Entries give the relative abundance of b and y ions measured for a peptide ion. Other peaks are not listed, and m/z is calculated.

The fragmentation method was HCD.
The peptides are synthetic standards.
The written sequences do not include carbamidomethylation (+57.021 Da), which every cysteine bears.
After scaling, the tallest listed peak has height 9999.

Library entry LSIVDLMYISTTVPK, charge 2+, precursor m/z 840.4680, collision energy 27
147.1128;1388 y1,
201.1234;4458 b2,
244.1656;9999 y2,
314.2074;2929 b3,
343.2340;1601 y3,
413.2758;1908 b4,
528.3028;2251 b5,
545.3293;1869 y5,
632.3614;3227 y6,
641.3868;1173 b6,
745.4454;3322 y7,
772.4274;1625 b7,
908.5088;6264 y8,
935.4907;2340 b8,
1039.5492;7338 y9,
1048.5747;2118 b9,
1152.6333;2737 y10,
1267.6603;4250 y11,
1366.7286;2302 y12

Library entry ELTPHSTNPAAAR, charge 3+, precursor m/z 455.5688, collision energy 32
159.1002;81 y3^2+,
175.1190;3215 y1,
243.1452;7201 y5^2+,
246.1561;1427 y2,
300.1666;597 y6^2+,
317.1932;9569 y3,
388.2303;8383 y4,
462.7359;3215 y9^2+,
485.2831;9999 y5,
489.2380;97 b9^2+,
511.2623;1094 y10^2+,
560.2751;1483 b11^2+,
561.7861;648 y11^2+,
578.2933;192 b5,
599.3260;680 y6,
665.3253;137 b6,
700.3737;1019 y7,
787.4057;2514 y8,
880.4159;362 b8,
924.4646;485 y9

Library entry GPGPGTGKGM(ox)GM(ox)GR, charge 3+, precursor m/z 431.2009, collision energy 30
155.0815;7319 b2,
175.1190;1540 y1,
212.1030;3203 b3,
232.1404;572 y2,
309.1557;377 b4,
384.6782;480 y7^2+,
413.1889;1421 y8^2+,
436.1973;1216 y4,
463.7128;1855 y9^2+,
492.2235;4887 y10^2+,
524.2463;965 b7,
540.7499;5244 y11^2+,
569.2606;9999 y12^2+,
583.2327;299 y5,
640.2542;1972 y6,
768.3491;312 y7,
825.3705;775 y8,
983.4397;344 y10

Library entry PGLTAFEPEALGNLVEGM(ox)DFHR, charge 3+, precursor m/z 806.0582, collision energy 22
155.0815;2026 b2,
175.1190;1708 y1,
268.1656;5039 b3,
369.2133;2929 b4,
440.2504;3830 b5,
454.1900;1056 y7^2+,
503.7242;1428 y8^2+,
587.3188;3081 b6,
702.3405;1190 y12^2+,
716.3614;8505 b7,
778.3301;3186 y6,
850.9067;9999 y15^2+,
907.3727;5712 y7,
915.4280;2489 y16^2+,
988.9622;4406 y17^2+,
1006.4411;3064 y8,
1024.4807;2086 y18^2+

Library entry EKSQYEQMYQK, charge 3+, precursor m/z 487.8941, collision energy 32
147.1128;6020 y1,
173.0921;564 b3^2+,
219.6210;275 y3^2+,
237.1214;6689 b4^2+,
258.1448;8754 b2,
275.1714;5180 y2,
285.1412;225 y4^2+,
345.1768;1172 b3,
349.1705;245 y5^2+,
383.1743;249 b6^2+,
438.2347;9408 y3,
473.2354;1736 b4,
569.2752;9999 y4,
636.2988;1124 b5,
666.8163;511 y10^2+,
697.3338;6332 y5,
765.3414;627 b6,
826.3763;2644 y6,
893.4000;602 b7,
989.4397;534 y7

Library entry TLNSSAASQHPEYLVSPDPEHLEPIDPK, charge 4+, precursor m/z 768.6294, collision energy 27
147.1128;481 y1,
215.1390;3552 b2,
244.1656;9999 y2,
329.1819;708 b3,
416.2140;235 b4,
474.7611;118 y8^2+,
569.3293;729 y5,
587.8088;1681 y10^2+,
693.8486;727 y12^2+,
698.3719;198 y6,
737.3646;1120 y13^2+,
786.8989;201 y14^2+,
809.7324;413 y21^3+,
811.4560;233 y7,
833.4114;567 y22^3+,
857.0905;840 y23^3+,
886.1011;1343 y24^3+,
915.1118;1348 y25^3+,
924.9725;191 y16^2+,
953.1262;3630 y26^3+,
1038.0203;730 y18^2+,
1174.6102;171 y10,
1252.0905;592 b23^2+,
1386.6899;192 y12

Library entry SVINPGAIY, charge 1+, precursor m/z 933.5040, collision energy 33
182.0812;225 y1,
187.1077;1977 b2,
300.1918;1460 b3,
366.2024;271 y3,
414.2347;943 b4,
423.2238;163 y4,
511.2875;204 b5,
520.2766;9999 y5,
568.3090;455 b6,
634.3195;586 y6,
639.3461;1860 b7,
752.4301;583 b8

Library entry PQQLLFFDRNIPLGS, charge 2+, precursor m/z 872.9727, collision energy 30
106.0499;40 y1,
163.0713;136 y2,
226.1186;7255 b2,
276.1554;733 y3,
354.1772;7841 b3,
373.2082;9999 y4,
467.2613;4304 b4,
486.2922;332 y5,
573.3087;236 b9^2+,
580.3453;1604 b5,
630.3302;3142 b10^2+,
686.8723;1745 b11^2+,
727.4138;593 b6,
735.3986;1205 b12^2+,
756.4363;1410 y7,
791.9407;440 b13^2+,
820.4514;319 b14^2+,
871.4632;1189 y8,
874.4822;148 b7,
989.5091;164 b8,
1018.5316;2737 y9,
1145.6102;198 b9,
1165.6000;5497 y10,
1259.6531;1012 b10,
1278.6841;3735 y11,
1372.7372;4809 b11,
1391.7682;2263 y12,
1519.8268;1999 y13,
1647.8854;113 y14

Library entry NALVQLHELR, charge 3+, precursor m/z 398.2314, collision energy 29
175.1190;1711 y1,
186.0873;2070 b2,
277.6559;2844 y4^2+,
288.2030;3850 y2,
299.1714;590 b3,
334.1979;2124 y5^2+,
398.2272;3020 y6^2+,
417.2456;4340 y3,
447.7614;9999 y7^2+,
504.3035;1929 y8^2+,
539.8220;500 y9^2+,
554.3045;6738 y4,
667.3886;7768 y5,
795.4471;5097 y6,
894.5156;1028 y7,
905.4839;825 b8

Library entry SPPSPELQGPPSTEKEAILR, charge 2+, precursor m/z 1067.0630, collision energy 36
175.1190;2339 y1,
185.0921;7470 b2,
282.1448;4948 b3,
288.2030;1149 y2,
369.1768;1727 b4,
401.2871;581 y3,
472.3242;3286 y4,
572.3220;289 y10^2+,
595.2722;417 b6,
601.3668;762 y5,
620.8484;1590 y11^2+,
649.3591;606 y12^2+,
708.3563;629 b7,
729.4617;2571 y6,
769.9305;375 y14^2+,
836.4149;633 b8,
858.5043;527 y7,
882.9781;1848 y16^2+,
893.4363;290 b9,
926.4942;270 y17^2+,
959.5520;825 y8,
1023.5469;2273 y19^2+,
1046.5841;871 y9,
1143.6368;2856 y10,
1240.6896;7167 y11,
1297.7111;9999 y12,
1425.7697;2529 y13,
1538.8536;1362 y14,
1667.8962;347 y15,
1764.9491;1738 y16,
1851.9811;664 y17,
1949.0338;1931 y18

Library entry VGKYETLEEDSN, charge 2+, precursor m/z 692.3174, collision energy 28
133.0608;9999 y1,
157.0972;596 b2,
220.0928;8451 y2,
285.1921;1416 b3,
335.1198;2527 y3,
396.2185;314 b7^2+,
448.2554;1710 b4,
460.7398;654 b8^2+,
464.1623;2112 y4,
525.2611;681 b9^2+,
577.2980;4023 b5,
582.7746;2641 b10^2+,
593.2050;2235 y5,
626.2906;1601 b11^2+,
642.7831;109 y11^2+,
678.3457;2210 b6,
706.2890;913 y6,
791.4298;3703 b7,
807.3367;857 y7,
920.4724;2656 b8,
936.3793;131 y8,
1049.5150;1683 b9,
1099.4426;207 y9,
1164.5419;2634 b10,
1227.5376;266 y10,
1251.5740;1556 b11,
1284.5590;589 y11

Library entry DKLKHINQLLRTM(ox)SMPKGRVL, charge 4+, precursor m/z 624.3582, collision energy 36
132.1019;1554 y1,
244.1292;4091 b2,
286.6976;411 y5^2+,
311.6872;384 b5^2+,
335.2239;5922 y6^2+,
357.2133;3208 b3,
400.7442;341 y7^2+,
425.2507;620 b7^2+,
444.2929;3215 y4,
485.3082;1136 b4,
489.2800;403 b8^2+,
536.6398;846 b13^3+,
545.8220;675 b9^2+,
565.6505;1310 b14^3+,
568.3018;345 y10^2+,
572.3879;2839 y5,
587.3271;1238 y15^3+,
622.3671;741 b5,
625.0219;1670 y16^3+,
646.3523;709 y11^2+,
669.4406;9999 y6,
670.7082;6962 y17^3+,
702.8943;1659 y12^2+,
713.4065;3564 y18^3+,
751.1012;2075 y19^3+,
755.4208;582 b19^3+,
759.4363;1512 y13^2+,
800.4811;746 y7,
823.4656;1067 y14^2+,
847.9722;1083 b14^2+,
849.4941;2422 b7,
880.4871;3288 y15^2+,
887.5131;763 y8,
913.4924;625 b15^2+,
937.0292;1722 y16^2+,
1005.5586;578 y17^2+

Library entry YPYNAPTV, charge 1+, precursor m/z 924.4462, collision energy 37
219.1339;2553 y2,
261.1234;9999 b2,
316.1867;5707 y3,
387.2238;648 y4,
424.1867;1634 b3,
538.2296;3344 b4,
609.2667;1260 b5

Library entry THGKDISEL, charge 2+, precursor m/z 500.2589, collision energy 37
132.1019;4187 y1,
239.1139;9999 b2,
261.1445;222 y2,
270.1323;464 b5^2+,
296.1353;1565 b3,
326.6743;241 b6^2+,
348.1765;349 y3,
370.1903;1310 b7^2+,
424.2303;721 b4,
434.7116;222 b8^2+,
449.7351;927 y8^2+,
539.2573;3061 b5,
576.2875;94 y5,
652.3413;1232 b6,
739.3734;731 b7,
761.4039;1133 y7,
868.4159;554 b8,
898.4629;98 y8